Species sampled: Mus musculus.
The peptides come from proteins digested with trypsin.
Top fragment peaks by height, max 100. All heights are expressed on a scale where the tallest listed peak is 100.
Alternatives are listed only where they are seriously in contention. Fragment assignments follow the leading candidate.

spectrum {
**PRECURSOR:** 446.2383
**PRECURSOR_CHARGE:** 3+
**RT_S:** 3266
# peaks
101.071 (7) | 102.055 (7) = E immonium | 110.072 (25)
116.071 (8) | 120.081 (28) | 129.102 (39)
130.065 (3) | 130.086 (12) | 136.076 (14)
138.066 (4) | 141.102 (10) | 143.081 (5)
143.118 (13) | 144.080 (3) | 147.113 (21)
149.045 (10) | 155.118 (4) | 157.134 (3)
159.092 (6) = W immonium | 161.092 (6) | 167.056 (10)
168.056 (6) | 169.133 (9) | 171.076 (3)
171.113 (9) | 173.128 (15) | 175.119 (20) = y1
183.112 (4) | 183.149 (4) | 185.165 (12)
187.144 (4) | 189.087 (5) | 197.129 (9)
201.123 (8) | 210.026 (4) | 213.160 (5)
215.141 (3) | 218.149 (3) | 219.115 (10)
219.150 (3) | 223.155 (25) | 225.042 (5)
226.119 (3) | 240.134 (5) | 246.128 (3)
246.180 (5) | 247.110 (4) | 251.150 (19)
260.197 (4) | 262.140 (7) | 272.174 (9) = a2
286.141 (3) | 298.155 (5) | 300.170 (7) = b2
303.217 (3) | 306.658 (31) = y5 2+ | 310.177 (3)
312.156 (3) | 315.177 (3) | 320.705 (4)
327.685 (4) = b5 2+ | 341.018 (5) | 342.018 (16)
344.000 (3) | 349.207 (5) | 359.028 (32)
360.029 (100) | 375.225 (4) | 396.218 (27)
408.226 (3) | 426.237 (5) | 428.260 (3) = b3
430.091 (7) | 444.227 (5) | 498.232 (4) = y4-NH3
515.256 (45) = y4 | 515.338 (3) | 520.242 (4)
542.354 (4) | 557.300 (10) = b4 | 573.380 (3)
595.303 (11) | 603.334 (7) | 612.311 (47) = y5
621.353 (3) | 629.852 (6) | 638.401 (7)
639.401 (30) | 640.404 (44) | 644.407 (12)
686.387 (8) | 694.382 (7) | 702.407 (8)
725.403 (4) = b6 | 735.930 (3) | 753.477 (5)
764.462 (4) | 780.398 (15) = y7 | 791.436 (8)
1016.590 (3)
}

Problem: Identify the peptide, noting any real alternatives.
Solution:
#1 IWKEPAPPNER - very high